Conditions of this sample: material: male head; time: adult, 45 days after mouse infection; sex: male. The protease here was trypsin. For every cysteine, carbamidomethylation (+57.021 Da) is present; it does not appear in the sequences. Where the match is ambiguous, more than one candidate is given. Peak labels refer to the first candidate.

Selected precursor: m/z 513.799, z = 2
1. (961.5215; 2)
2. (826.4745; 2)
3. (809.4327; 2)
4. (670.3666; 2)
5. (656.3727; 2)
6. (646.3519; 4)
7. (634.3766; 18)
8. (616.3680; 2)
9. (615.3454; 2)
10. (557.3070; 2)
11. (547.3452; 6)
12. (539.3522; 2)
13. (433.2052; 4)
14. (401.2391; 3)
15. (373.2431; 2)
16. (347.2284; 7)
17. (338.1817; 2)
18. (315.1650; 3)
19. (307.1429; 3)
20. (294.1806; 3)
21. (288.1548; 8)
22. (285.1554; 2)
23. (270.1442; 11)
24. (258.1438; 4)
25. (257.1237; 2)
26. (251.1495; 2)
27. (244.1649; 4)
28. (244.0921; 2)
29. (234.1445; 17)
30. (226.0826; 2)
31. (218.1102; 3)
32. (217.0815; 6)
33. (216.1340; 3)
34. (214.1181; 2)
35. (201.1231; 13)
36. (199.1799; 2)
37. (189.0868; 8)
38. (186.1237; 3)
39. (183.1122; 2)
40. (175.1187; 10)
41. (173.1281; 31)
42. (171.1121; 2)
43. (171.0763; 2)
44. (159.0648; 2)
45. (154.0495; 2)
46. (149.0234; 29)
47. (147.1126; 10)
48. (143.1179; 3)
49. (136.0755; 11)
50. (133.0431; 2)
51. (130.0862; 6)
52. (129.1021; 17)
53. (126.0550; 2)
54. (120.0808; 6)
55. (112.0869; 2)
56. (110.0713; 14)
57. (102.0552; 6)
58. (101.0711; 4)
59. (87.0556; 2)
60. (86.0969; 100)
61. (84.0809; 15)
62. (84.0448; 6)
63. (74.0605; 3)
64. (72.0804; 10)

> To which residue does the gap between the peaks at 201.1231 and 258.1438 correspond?
The interval measures 57.0207 and matches glycine (G), residue mass 57.0215.

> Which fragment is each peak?
y_1 +K	147.1126
y_2 +P	244.1649
y_5 +ANQ	557.3070
y_6 +V	656.3727
y_8 +GI	826.4745
b_2 +TV	201.1231
b_3 +G	258.1438
y_1-H2O	129.1021
y_1-NH3	130.0862
b_2-H2O	183.1122
a_1	74.0605
a_2	173.1281
internal-GI-CO	143.1179
internal-GI	171.1121
internal-VAN	285.1554
immonium V	72.0804
immonium Q-NH3	84.0448
immonium K-NH3	84.0809
immonium L/I	86.0969
immonium N	87.0556
immonium Q	101.0711

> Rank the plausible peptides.
  TVGIVANQPK, probability 99%

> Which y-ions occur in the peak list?
y1, y2, y5, y6 and y8.

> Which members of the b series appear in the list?
b2 and b3.

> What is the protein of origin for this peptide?
Propionyl-CoA carboxylase beta chain, mitochondrial (A0A5K4EW40), residues 346 to 355 (other genes whose proteins hold it: 1).